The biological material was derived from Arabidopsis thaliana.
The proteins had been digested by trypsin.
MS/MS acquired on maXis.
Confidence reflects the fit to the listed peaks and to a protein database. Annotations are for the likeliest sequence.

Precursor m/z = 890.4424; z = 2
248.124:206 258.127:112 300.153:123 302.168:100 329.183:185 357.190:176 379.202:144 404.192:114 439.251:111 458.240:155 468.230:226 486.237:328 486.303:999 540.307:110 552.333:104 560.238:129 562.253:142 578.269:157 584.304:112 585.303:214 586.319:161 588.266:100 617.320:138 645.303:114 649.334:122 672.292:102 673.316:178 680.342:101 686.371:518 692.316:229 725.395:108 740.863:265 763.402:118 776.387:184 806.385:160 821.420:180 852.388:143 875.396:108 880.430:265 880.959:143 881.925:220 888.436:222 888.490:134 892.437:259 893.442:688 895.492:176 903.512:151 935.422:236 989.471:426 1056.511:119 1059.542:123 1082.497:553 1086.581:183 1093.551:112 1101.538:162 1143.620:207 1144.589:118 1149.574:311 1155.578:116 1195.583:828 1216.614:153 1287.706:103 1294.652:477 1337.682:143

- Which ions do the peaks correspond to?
  b3 at 300.15 | internal-VAW at 357.19 | a4 at 458.24 | b4-H2O at 468.23 | b4 at 486.24 | y4 at 578.27 | b5 at 585.30 | y11++ at 740.86 | y12++ at 776.39 | p-NH3++ at 881.93 | y7 at 935.42 | y8 at 1082.50 | y9 at 1195.58 | y10 at 1294.65

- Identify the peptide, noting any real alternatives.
  EVAWVIFDEIHYMK
Confidence: confident